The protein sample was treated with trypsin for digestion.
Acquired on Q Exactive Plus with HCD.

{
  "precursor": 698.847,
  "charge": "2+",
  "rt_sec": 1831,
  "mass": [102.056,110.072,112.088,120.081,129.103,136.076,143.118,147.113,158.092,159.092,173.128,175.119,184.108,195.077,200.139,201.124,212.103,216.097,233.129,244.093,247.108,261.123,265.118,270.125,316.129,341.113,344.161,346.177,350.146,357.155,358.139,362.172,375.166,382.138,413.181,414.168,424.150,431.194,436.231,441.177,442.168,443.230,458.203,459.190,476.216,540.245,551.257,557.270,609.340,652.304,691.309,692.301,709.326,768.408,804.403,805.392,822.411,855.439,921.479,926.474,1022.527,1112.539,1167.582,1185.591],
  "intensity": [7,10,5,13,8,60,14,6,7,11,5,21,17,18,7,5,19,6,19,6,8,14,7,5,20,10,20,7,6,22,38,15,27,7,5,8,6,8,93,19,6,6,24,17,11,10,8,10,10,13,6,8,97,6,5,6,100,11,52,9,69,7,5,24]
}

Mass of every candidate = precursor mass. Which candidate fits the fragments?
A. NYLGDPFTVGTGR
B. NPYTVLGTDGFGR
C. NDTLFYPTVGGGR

Answer: B, NPYTVLGTDGFGR. The counts of b and y ions that match are 1 for A, 12 for B and 2 for C.

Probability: 0.99
Peak labels:
| m/z | ion |
|---|---|
| 175.119 | y1 |
| 436.231 | y4 |
| 551.257 | y5 |
| 652.304 | y6 |
| 709.326 | y7 |
| 822.411 | y8 |
| 921.479 | y9 |
| 1022.527 | y10 |
| 1185.591 | y11 |
| 212.103 | b2 |
| 375.166 | b3 |
| 476.216 | b4 |
| 158.092 | y1-NH3 |
| 692.301 | y7-NH3 |
| 804.403 | y8-H2O |
| 805.392 | y8-NH3 |
| 1167.582 | y11-H2O |
| 195.077 | b2-NH3 |
| 357.155 | b3-H2O |
| 358.139 | b3-NH3 |
| 458.203 | b4-H2O |
| 459.190 | b4-NH3 |
| 557.270 | b5-H2O |
| 184.108 | a2 |
| 173.128 | int TV-CO |
| 201.124 | int TV |
| 233.129 | int PY-CO |
| 247.108 | int YT-H2O |
| 261.123 | int PY |
| 265.118 | int YT |
| 344.161 | int PYT-H2O |
| 362.172 | int PYT |
| 112.088 | R-NH3 immonium |
| 120.081 | F immonium |
| 136.076 | Y immonium |